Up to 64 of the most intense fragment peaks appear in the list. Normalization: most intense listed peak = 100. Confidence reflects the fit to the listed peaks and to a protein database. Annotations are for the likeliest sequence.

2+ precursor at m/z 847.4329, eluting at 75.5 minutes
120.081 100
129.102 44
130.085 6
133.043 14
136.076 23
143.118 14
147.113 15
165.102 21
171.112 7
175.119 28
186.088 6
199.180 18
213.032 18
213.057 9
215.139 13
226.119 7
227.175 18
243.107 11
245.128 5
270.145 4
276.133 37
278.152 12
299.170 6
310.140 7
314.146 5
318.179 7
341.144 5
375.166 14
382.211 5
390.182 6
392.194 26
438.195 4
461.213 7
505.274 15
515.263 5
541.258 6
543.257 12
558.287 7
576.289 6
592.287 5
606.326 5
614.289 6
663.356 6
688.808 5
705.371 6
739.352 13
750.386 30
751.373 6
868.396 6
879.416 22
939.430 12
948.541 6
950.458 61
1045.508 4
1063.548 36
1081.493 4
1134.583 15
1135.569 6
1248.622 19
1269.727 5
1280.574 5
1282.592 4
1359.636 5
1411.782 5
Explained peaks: 147.11 y1 +K; 278.15 y2 +M; 392.19 y3 +N; 505.27 y4 +L; 606.33 y5 +T; 663.36 y6 +G; 750.39 y7 +S; 879.42 y8 +E; 950.46 y9 +A; 1063.55 y10 +I; 1134.58 y11 +A; 1248.62 y12 +N; 171.11 b2 +GL; 318.18 b3 +F; 129.10 y1-H2O; 130.09 y1-NH3; 375.17 y3-NH3; 1359.64 y13-NH3; 543.26 b5-NH3; 614.29 b6-NH3; 143.12 a2; 186.09 int(NA); 215.14 int(TL); 243.11 int(QN); 276.13 int(FQ); 299.17 int(NAI); 314.15 int(QNA); 461.21 int(FQNA); 120.08 imm F
Candidate: GLFQNAIAESGTLNMK
Certainty: 99%
PTMs: none | Calculated mass: 1692.8505 Da | Precursor mass error: +0.4 ppm | Matched intensity: 64% | Backbone bonds with an ion: 14 of 15 | From protein: Carboxylic ester hydrolase (DPMN_011865, A0A9D4N4U1) | Position in protein: 232-247 | Neutral mass: 1692.851 Da

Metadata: organism=Dreissena polymorpha. The study looks for immune proteins of the zebra mussel Dreissena polymorpha by exposing pooled hemolymph ex vivo for 4 h to the protozoan Cryptosporidium parvum or to RNA poly I:C (a virus mimic), against unexposed controls. Hemocytes and plasma were analysed separately by label-free shotgun proteomics, with five replicates per condition and compartment. The proteins were cleaved with trypsin. Which instrument? Q Exactive HF.